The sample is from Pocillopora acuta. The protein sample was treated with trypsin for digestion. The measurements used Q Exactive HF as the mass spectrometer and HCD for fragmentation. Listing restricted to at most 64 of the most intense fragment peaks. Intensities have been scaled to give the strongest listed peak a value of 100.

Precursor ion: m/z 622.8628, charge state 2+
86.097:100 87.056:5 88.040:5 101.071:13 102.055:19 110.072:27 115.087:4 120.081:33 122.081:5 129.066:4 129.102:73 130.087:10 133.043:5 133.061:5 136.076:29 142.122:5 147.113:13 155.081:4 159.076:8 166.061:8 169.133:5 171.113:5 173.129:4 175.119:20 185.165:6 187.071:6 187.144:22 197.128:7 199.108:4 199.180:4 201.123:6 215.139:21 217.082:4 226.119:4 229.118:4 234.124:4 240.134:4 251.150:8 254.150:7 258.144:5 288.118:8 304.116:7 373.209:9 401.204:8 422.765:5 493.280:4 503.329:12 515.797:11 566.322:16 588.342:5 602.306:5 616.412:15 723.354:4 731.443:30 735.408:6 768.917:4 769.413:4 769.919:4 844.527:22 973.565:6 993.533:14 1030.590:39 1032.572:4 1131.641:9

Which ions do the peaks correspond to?
86.097 = immonium L/I | 88.040 = immonium D | 102.055 = immonium E | 159.076 = int(TG) | 173.129 = int(TV-CO) | 175.119 = y1 | 187.071 = int(GE) | 187.144 = a2 | 197.128 = b2-H2O | 201.123 = int(TV) | 215.139 = b2 | 229.118 = int(ID) | 254.150 = b3-H2O | 288.118 = int(TGE) | 373.209 = a4 | 401.204 = b4 | 422.765 = y7++ | 503.329 = y4 | 515.797 = y9++ | 566.322 = y10++ | 616.412 = y5 | 731.443 = y6 | 844.527 = y7 | 973.565 = y8 | 1030.590 = y9 | 1131.641 = y10

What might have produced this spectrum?
LTGEIDITVKR (secure, 99%)

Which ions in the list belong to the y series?
y1, y4, y5, y6, y7, y8, y9 and y10.

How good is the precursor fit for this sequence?
The computed m/z is 622.8641; the error is therefore -2.1 ppm.